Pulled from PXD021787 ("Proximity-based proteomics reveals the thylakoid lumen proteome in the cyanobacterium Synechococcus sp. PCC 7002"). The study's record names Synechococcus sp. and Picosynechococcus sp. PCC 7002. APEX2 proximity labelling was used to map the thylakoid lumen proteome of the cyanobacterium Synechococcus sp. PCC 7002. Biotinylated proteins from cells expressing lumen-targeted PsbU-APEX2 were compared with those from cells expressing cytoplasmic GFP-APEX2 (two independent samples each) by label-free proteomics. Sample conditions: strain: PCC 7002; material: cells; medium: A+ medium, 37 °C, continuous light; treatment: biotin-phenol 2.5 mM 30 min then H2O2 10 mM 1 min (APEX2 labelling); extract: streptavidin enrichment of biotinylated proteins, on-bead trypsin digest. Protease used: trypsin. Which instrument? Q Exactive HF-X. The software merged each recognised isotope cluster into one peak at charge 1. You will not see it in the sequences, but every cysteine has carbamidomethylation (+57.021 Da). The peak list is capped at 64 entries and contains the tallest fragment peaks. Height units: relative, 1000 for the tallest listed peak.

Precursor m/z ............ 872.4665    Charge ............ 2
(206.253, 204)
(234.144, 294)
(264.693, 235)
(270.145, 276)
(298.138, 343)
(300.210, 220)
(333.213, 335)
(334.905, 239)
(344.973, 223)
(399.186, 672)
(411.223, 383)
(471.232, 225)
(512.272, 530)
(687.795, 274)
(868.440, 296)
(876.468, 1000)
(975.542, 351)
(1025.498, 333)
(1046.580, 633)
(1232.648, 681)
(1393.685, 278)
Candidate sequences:
1. TPAELWAVGGSGSVVVSK, highly likely, 90%
Chemical formula: C78H126N20O25; Mass error: -1.1 ppm; Explained intensity: 76%; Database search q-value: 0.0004; Protein: Photosystem II assembly lipoprotein Ycf48 (ycf48, Q8RSW4); Protein positions: 274-291; Measured neutral mass: 1742.918 Da; Order not shown by the fragments: T1-A3, G9-V15, S17-K18
Annotated peaks:
* 234.144 = y_2
* 333.213 = y_3
* 876.468 = y_10
* 975.542 = y_11
* 1046.580 = y_12
* 1232.648 = y_13
* 270.145 = b_3
* 399.186 = b_4
* 512.272 = b_5
* 868.440 = b_8
* 1393.685 = b_15-H2O
* 298.138 = PAE internal
* 411.223 = PAEL internal